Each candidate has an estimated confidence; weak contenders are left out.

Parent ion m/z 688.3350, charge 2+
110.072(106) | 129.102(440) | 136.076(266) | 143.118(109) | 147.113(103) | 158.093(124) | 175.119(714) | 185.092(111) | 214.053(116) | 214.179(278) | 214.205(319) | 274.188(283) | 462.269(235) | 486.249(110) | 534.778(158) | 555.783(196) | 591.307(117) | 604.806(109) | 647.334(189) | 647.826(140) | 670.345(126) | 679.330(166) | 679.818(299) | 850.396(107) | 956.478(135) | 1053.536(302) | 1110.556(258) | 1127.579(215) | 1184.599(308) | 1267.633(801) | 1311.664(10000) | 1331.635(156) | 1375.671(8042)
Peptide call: TM[+15.9949]GPPREELSSR
Est. probability: 90%
Elemental formula: C55H94N18O21S; Explained intensity: 43%
Peak labels:
- 158.093: y1-NH3
- 175.119: y1
- 185.092: b2-CH4SO
- 462.269: y4
- 555.783: y10-NH3^2+
- 591.307: y5
- 679.330: p-H2O^2+
- 679.818: p-NH3^2+
- 956.478: y8-NH3
- 1053.536: y9-NH3
- 1110.556: y10-NH3
- 1127.579: y10
- 1375.671: p

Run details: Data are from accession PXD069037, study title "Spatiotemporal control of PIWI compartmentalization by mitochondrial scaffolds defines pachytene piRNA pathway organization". Sample organism: Mus musculus. Proteins were digested with trypsin. Instrument of acquisition: Q Exactive. Fragment m/z values are singly charged equivalents where a charge could be assigned, and as recorded otherwise.